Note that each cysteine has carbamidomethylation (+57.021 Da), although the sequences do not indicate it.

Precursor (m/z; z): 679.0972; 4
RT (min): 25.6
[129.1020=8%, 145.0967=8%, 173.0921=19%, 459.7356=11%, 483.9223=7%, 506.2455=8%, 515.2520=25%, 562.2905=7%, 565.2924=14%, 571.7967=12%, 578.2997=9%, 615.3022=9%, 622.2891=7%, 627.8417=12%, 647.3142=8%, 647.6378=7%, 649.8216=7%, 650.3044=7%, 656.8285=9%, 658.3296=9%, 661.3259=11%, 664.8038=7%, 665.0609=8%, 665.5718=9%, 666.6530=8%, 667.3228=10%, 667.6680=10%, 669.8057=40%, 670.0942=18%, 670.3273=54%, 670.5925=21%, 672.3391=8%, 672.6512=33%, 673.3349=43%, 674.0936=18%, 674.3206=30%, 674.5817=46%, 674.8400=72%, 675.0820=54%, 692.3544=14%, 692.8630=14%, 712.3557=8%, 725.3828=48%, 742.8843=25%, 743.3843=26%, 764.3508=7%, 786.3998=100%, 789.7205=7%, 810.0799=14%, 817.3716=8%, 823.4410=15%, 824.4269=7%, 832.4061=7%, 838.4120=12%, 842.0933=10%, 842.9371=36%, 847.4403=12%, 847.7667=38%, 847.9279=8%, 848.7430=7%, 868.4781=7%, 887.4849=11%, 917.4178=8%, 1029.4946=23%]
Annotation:
129.1020	y1-H2O
145.0967	a2
173.0921	b2
506.2455	b11-H2O++
515.2520	b11++
562.2905	y16+++
571.7967	b12++
578.2997	y11++
615.3022	b13++
627.8417	y12++
656.8285	b14-H2O++
674.5817	parent-H2O++++
674.8400	parent-NH3++++
692.3544	y13++
712.3557	b8-NH3
742.8843	y14++
743.3843	y14++ isotope
786.3998	y15++
842.9371	y16++
847.7667	y25+++
868.4781	y8
1029.4946	b11
Top hit: ATNGSKVADGQISTEVSEAPVANDKPK
P(correct): 0.90
Modifications: none; Calculated monoisotopic mass: 2712.3566 Da; Precursor error: +1.1 ppm; Matched intensity: 44%; Bond coverage: 8 of 26; Measured neutral mass: 2712.360 Da

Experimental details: Recorded for this sample: run type: standard. Method used for fragmentation: HCD. Origin: chemical peptide synthesis.